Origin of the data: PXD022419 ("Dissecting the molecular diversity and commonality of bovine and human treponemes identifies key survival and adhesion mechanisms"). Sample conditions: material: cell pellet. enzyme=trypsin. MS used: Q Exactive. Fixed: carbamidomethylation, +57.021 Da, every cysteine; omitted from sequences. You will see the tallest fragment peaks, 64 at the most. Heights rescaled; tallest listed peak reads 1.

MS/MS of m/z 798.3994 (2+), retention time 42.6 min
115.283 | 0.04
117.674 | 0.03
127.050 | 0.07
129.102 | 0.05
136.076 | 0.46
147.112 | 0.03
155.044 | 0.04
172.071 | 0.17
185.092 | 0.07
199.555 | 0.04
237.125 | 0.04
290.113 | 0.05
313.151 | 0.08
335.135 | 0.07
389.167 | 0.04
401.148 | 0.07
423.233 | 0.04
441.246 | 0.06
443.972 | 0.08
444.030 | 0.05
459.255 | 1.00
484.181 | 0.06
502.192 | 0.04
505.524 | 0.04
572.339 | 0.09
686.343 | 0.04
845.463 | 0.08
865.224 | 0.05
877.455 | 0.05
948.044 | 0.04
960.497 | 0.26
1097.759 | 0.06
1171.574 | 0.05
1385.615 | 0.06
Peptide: GNYTTVDSSVLPSGAK (confidence 90%)
PTMs: none
Molecular formula: C68H110N18O26
Monoisotopic mass: 1594.7839 Da
Explained intensity: 72%
Backbone bonds with an ion: 7 of 15
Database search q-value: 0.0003
Annotation:
115.283 | 0.04 = ?
117.674 | 0.03 = ?
127.050 | 0.07 = ?
129.102 | 0.05 = y1-H2O
136.076 | 0.46 = Imm-Y
147.112 | 0.03 = y1
155.044 | 0.04 = b2-NH3
172.071 | 0.17 = b2
185.092 | 0.07 = int. PS
199.555 | 0.04 = ?
237.125 | 0.04 = ?
290.113 | 0.05 = ?
313.151 | 0.08 = int. PSGA
335.135 | 0.07 = b3
389.167 | 0.04 = int. VDSS
401.148 | 0.07 = ?
423.233 | 0.04 = y9++
441.246 | 0.06 = y5-H2O
443.972 | 0.08 = ?
444.030 | 0.05 = ?
459.255 | 1.00 = y5
484.181 | 0.06 = ?
502.192 | 0.04 = ?
505.524 | 0.04 = ?
572.339 | 0.09 = y6
686.343 | 0.04 = ?
845.463 | 0.08 = y9
865.224 | 0.05 = ?
877.455 | 0.05 = ?
948.044 | 0.04 = ?
960.497 | 0.26 = y10
1097.759 | 0.06 = ?
1171.574 | 0.05 = ?
1385.615 | 0.06 = ?